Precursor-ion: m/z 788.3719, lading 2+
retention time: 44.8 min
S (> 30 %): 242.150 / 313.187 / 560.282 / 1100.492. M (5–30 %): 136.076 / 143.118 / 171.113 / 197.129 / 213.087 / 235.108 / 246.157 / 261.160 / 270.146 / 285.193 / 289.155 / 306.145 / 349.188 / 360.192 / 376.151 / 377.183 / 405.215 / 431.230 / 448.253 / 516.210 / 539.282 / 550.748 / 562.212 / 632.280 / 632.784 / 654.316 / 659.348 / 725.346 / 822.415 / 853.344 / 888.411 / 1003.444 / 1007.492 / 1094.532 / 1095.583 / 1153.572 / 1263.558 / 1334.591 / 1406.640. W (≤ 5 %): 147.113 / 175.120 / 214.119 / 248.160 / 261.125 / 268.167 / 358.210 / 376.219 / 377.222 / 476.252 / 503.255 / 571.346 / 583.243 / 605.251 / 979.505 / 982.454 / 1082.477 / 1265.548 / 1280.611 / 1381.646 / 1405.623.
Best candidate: AVAAYPDYADYQTK
Est. probability: 99%
Not ruled out: none
Modifications: none; Formula: C72H102N16O24; Theoretical neutral mass: 1574.7253 Da; Error: +2.5 ppm; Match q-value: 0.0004; Neutral mass: 1574.729 Da
Explained peaks:
- 136.076: Imm-Y
- 143.118: a2
- 147.113: y1
- 171.113: b2
- 213.087: internal-PD
- 235.108: internal-AY
- 242.150: b3
- 248.160: y2
- 261.125: internal-YP
- 285.193: a4
- 306.145: internal-AAY
- 313.187: b4
- 358.210: y3-H2O
- 376.151: internal-YPD
- 376.219: y3
- 405.215: internal-VAAY
- 448.253: a5
- 476.252: b5
- 539.282: y4
- 550.748: y9 2+
- 562.212: internal-PDYAD
- 632.280: y10 2+
- 632.784: y10 2+ iso1
- 654.316: y5
- 725.346: y6
- 888.411: y7
- 1003.444: y8
- 1082.477: y9-H2O
- 1100.492: y9
- 1263.558: y10
- 1334.591: y11
- 1405.623: y12

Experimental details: The proteins were cleaved with trypsin. Spectra were recorded on Q Exactive using HCD fragmentation.